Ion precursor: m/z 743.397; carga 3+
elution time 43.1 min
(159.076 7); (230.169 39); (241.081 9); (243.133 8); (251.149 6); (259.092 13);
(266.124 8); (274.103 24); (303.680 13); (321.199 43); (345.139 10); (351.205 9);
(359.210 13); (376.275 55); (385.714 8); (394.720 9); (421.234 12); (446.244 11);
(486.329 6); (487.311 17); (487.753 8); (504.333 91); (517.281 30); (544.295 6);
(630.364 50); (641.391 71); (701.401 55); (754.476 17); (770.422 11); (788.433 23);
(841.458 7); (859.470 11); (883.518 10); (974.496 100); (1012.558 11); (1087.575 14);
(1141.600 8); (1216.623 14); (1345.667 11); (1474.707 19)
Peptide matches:
- [TMT6plex]-ESALASADLEEEIHQK[TMT6plex] (almost certain)
Molecular formula: C90[13C]8H160N22[15N]2O34; Calculated mass: 2227.1738 Da; Cleavages seen: 15 of 15; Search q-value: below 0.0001; From protein: RNA-binding protein 34 (RBM34, P42696); Protein positions: 123-138; Protein's organism: Homo sapiens; Order not shown by the fragments: none
Annotated peaks: 376.28 [y1] | 504.33 [y2] | 641.39 [y3] | 321.20 [y3^2+] | 754.48 [y4] | 883.52 [y5] | 1012.56 [y6] | 1141.60 [y7] | 359.21 [b1] | 446.24 [b2] | 517.28 [b3] | 630.36 [b4] | 701.40 [b5] | 788.43 [b6] | 859.47 [b7] | 974.50 [b8] | 1087.58 [b9] | 1216.62 [b10] | 1345.67 [b11] | 1474.71 [b12] | 487.31 [y2-NH3] | 770.42 [b6-H2O] | 841.46 [b7-H2O] | 159.08 [internal SA] | 241.08 [internal EE-H2O] | 243.13 [internal LE] | 251.15 [internal IH] | 259.09 [internal EE] | 266.12 [internal HQ] | 274.10 [internal SAD] | 345.14 [internal ASAD] | 230.17 [intact tag]

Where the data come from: Material from Homo sapiens was analysed. The sample: strain: SaOS-2; material: osteosarcoma cells; tmt mix: MST4 overexpression and empty vector control, three replicates each. Proteins were digested with trypsin. Acquisition details: instrument Orbitrap Fusion, fragmentation HCD.